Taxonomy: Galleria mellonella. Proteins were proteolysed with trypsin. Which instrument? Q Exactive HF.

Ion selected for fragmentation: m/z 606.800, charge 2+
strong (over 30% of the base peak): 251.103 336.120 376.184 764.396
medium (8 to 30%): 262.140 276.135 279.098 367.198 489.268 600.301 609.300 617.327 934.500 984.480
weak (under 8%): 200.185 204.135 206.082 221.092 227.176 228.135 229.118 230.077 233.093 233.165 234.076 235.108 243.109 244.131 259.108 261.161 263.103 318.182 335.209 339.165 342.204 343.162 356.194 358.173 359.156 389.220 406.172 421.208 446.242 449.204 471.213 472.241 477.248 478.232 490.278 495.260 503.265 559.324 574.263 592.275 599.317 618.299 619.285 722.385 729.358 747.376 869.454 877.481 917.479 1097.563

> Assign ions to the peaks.
262.140,y2
376.184,y3
489.268,y4
617.327,y5
764.396,y6
877.481,y7
934.500,y8
1097.563,y9
279.098,b2
336.120,b3
449.204,b4
244.131,y2-18
358.173,y3-18
359.156,y3-17
472.241,y4-17
599.317,y5-18
600.301,y5-17
747.376,y6-17
917.479,y8-17
251.103,a2
421.208,a4
221.092,int YG
228.135,int IN
230.077,int ND
233.165,int LF-28
261.161,int LF
276.135,int FQ
318.182,int GLF
343.162,int IND
356.194,int QIN
389.220,int LFQ
446.242,int GLFQ
503.265,int FQIN

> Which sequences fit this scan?
DYGLFQINDK
Confidence in the match: 99%

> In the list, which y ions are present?
y2, y3, y4, y5, y6, y7, y8 and y9.

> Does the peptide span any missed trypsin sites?
Zero.

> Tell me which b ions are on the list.
b2, b3 and b4.

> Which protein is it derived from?
Lysozyme (P82174), residues 50 to 59; it is shared, with other genes numbering 2.